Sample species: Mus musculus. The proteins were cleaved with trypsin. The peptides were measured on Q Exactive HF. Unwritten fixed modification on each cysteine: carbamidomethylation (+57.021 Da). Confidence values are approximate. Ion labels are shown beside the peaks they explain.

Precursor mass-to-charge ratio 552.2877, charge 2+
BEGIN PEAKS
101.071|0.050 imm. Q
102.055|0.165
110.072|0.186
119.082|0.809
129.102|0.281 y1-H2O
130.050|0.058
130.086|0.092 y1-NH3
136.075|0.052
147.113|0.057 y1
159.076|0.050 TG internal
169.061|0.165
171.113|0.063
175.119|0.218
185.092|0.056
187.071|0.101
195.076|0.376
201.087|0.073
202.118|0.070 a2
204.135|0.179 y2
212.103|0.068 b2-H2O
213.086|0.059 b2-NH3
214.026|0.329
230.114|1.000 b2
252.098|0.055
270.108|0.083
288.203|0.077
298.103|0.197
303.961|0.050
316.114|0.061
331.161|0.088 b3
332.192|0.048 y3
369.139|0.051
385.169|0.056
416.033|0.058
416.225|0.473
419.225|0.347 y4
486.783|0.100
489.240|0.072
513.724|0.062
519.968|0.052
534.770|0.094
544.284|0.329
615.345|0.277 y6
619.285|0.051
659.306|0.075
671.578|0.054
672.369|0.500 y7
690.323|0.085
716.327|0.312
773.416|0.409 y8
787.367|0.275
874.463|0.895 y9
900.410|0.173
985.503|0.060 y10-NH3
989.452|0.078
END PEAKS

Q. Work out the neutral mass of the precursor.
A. Using (m/z − 1.00728) × 2, the mass is 1102.561 Da.

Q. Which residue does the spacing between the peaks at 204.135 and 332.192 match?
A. The observed gap, 128.057, agrees with the residue mass of glutamine (Q), 128.059.

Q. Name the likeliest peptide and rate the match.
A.
1. TQTTGPVSQGK (prob. 99%)

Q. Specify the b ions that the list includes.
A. b2 and b3.

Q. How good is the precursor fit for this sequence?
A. The calculated value is m/z 552.2882, and the resulting error is -0.9 ppm.